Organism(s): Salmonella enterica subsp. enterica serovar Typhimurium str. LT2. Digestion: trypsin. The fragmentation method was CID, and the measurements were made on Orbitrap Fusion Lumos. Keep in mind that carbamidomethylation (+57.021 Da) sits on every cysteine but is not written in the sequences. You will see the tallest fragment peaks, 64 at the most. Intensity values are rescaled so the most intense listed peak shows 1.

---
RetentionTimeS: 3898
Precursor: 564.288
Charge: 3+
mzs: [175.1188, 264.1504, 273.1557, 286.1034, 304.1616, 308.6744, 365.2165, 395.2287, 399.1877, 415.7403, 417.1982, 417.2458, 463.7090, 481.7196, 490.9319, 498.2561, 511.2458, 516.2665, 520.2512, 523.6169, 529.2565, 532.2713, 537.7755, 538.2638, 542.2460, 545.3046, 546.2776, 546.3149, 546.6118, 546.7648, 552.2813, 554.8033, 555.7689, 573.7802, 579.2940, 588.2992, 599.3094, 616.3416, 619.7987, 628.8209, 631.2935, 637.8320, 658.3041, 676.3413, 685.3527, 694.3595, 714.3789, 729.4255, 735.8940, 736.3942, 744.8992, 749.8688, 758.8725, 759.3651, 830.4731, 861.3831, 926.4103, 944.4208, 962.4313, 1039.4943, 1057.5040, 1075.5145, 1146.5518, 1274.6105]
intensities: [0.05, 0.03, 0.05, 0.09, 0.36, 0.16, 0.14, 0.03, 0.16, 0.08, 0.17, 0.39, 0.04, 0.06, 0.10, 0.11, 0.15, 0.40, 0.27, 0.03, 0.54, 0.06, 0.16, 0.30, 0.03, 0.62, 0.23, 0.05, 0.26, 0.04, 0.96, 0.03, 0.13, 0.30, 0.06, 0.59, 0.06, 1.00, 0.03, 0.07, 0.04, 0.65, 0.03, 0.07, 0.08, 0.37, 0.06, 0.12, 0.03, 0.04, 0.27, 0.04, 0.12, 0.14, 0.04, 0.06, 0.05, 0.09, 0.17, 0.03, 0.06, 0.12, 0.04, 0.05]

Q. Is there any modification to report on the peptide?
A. The answer is no.

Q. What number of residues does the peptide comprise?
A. Length: 15 residues.

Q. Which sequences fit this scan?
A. DSTLVTDETLAQIER, probability 0.99

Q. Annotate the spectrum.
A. 616.3416 [y5+] | 637.8320 [y11++] | 545.3046 [y4+] | 588.2992 [y10++] | 529.2565 [y9-NH3++] | 516.2665 [b5+] | 417.2458 [y3+] | 304.1616 [y2+] | 744.8992 [y13++] | 417.1982 [b4+] | 962.4313 [b9+] | 537.7755 [y9++] | 399.1877 [b4-H2O+] | 308.6744 [y5++] | 365.2165 [y6++] | 729.4255 [y6+] | 1075.5145 [b10+] | 498.2561 [b5-H2O+] | 944.4208 [b9-H2O+] | 286.1034 [b3-H2O+] | 415.7403 [y7++] | 1057.5040 [b10-H2O+] | 861.3831 [b8+] | 599.3094 [b6-H2O+] | 579.2940 [y10-H2O++] | 175.1188 [y1+] | 273.1557 [y4++] | 1274.6105 [b12+] | 1146.5518 [b11+] | 736.3942 [y13-H2O++ M+1] | 830.4731 [y7+] | 735.8940 [y13-H2O++] | 264.1504 [y4-H2O++]

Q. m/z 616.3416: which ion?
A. The signal at m/z 616.3416 is annotated y5+: the last 5 residues (AQIER), charge 1+.

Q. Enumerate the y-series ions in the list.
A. y1, y2, y3, y4, y5, y6, y7, y9, y10, y11 and y13.

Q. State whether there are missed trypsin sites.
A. No missed cleavages.

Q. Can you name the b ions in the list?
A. b4, b5, b8, b9, b10, b11 and b12.